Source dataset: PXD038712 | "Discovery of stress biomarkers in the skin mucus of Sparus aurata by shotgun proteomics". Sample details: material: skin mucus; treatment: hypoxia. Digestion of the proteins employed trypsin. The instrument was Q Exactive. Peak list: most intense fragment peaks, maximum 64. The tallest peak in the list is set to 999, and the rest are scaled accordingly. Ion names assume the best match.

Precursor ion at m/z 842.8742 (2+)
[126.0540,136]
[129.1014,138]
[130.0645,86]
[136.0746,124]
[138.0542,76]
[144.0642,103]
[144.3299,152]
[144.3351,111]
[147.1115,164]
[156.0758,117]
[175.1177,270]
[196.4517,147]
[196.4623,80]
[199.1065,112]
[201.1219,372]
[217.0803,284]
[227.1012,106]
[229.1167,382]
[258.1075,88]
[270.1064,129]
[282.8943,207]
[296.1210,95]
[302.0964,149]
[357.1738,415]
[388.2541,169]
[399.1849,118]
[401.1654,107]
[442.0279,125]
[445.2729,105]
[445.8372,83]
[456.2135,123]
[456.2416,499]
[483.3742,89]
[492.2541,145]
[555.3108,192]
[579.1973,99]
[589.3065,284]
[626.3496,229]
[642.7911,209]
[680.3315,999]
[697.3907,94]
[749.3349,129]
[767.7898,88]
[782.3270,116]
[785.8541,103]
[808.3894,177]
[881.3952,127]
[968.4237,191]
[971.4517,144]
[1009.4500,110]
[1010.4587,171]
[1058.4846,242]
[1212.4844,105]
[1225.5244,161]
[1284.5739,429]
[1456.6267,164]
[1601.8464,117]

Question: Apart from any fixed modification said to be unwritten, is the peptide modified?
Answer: No, none.

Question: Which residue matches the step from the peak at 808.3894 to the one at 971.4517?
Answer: The separation is 163.0623, consistent with tyrosine (Y) at residue mass 163.0633.

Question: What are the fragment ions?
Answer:
y(1) +R: 175.1177
y(6): 680.3315
y(7) +Q: 808.3894
y(8) +Y: 971.4517
y(9) +S: 1058.4846
y(11) +PE: 1284.5739
y(11)++: 642.7911
y(13) +GD: 1456.6267
b(2) +VE: 229.1167
b(4) +GD: 401.1654
a(2): 201.1219
internal-GDP: 270.1064
internal-EGD: 302.0964
imm. Y: 136.0746

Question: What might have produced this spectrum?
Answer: VEGDPESYQPGSTYR - 99%

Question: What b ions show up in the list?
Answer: b2 and b4.

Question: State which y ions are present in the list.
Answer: y1, y6, y7, y8, y9, y11 and y13.